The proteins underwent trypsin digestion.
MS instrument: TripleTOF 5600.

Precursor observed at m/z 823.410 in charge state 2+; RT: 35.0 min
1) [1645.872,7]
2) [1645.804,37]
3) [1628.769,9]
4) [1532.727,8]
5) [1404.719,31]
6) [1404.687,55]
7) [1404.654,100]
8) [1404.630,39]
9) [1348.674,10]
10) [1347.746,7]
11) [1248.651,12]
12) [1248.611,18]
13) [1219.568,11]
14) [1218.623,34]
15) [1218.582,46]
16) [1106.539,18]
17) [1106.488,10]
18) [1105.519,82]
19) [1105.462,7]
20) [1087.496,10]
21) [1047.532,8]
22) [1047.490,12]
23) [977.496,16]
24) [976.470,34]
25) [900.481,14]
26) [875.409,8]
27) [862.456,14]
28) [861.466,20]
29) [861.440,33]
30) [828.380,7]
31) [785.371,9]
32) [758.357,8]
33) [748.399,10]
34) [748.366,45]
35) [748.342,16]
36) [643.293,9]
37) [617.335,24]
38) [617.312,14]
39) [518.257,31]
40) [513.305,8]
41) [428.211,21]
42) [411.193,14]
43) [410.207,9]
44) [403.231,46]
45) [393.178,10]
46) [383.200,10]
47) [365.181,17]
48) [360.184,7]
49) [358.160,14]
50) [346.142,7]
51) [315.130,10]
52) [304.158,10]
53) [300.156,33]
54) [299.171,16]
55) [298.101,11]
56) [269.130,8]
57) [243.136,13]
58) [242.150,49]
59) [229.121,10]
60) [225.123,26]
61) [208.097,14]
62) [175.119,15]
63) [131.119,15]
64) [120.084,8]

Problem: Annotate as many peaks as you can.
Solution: 175.119 -> y1 +R; 304.158 -> y2 +E; 403.231 -> y3 +V; 518.257 -> y4 +D; 617.335 -> y5 +V; 748.366 -> y6 +M; 861.440 -> y7 +L; 976.470 -> y8 +D; 1105.519 -> y9 +E; 1218.623 -> y10 +I; 1404.654 -> y12 +GE; 1532.727 -> y13 +Q; 242.150 -> b2 +LQ; 299.171 -> b3 +G; 428.211 -> b4 +E; 785.371 -> b7 +IED; 1087.496 -> y9-H2O; 758.357 -> y13-NH3^2; 225.123 -> b2-NH3; 410.207 -> b4-H2O; 411.193 -> b4-NH3; 1645.804 -> precursor; 243.136 -> int. EI; 300.156 -> int. GEI; 315.130 -> int. QGE; 346.142 -> int. MVD; 358.160 -> int. IED

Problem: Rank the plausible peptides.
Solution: LQGEIEDLMVDVER
Certainty: 99%
Other possibilities: -

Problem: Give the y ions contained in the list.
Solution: y1, y2, y3, y4, y5, y6, y7, y8, y9, y10, y12 and y13.

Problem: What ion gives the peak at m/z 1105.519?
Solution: It is y9 at m/z 1105.519: the last 9 residues (EDLMVDVER), charge 1+.